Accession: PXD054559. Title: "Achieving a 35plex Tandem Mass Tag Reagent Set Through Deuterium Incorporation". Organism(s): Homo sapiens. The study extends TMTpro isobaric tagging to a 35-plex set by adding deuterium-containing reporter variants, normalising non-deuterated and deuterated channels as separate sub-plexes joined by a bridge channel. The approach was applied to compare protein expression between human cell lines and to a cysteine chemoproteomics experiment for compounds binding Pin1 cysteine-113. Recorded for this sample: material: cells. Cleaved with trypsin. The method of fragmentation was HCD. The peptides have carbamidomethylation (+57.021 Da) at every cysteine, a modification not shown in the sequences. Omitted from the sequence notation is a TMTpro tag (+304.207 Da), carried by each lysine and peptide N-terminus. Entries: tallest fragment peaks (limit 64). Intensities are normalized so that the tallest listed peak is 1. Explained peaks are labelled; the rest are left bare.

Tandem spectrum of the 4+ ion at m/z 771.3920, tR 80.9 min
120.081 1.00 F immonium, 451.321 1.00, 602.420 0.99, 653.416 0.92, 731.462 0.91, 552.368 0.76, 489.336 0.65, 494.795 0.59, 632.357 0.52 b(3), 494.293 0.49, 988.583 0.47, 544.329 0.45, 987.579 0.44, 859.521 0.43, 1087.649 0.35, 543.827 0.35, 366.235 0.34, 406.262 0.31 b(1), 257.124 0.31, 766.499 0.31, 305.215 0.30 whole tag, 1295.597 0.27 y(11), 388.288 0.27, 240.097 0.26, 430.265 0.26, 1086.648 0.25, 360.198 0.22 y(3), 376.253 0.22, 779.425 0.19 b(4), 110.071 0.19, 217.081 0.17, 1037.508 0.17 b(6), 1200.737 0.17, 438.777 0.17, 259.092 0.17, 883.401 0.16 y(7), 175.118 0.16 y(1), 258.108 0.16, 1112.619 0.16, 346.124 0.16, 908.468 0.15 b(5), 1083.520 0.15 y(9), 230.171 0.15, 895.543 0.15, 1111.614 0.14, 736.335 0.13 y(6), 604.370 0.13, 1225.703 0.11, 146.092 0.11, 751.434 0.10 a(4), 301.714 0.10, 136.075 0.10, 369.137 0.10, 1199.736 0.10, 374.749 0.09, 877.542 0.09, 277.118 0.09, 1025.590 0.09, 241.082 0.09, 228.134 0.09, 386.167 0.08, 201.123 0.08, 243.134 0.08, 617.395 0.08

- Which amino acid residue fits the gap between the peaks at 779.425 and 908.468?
  Peak-to-peak difference 129.043; matches glutamate (E), residue mass 129.043.

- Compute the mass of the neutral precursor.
  By the relation M = (m/z − 1.00728) × 4, M is 3081.539 Da.

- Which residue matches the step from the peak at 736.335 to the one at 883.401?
  The two peaks differ by 147.066; this matches phenylalanine (F), residue mass 147.068.

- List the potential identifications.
  1. TPEFEEFNGKPDSLFFNDGQR 0.99
Probably co-isolated: AILEQQVLSEELTTK/3 at m/z 770.78, with y(1) at 451.321, b(2) at 489.336, y(2) at 552.368, b(3) at 602.420, y(3) at 653.416, b(4) at 731.462, y(4) at 766.499, b(5) at 859.521, y(5) at 895.543, b(6) at 987.579, b(7) at 1086.648, y(7) at 1111.614, b(8) at 1199.736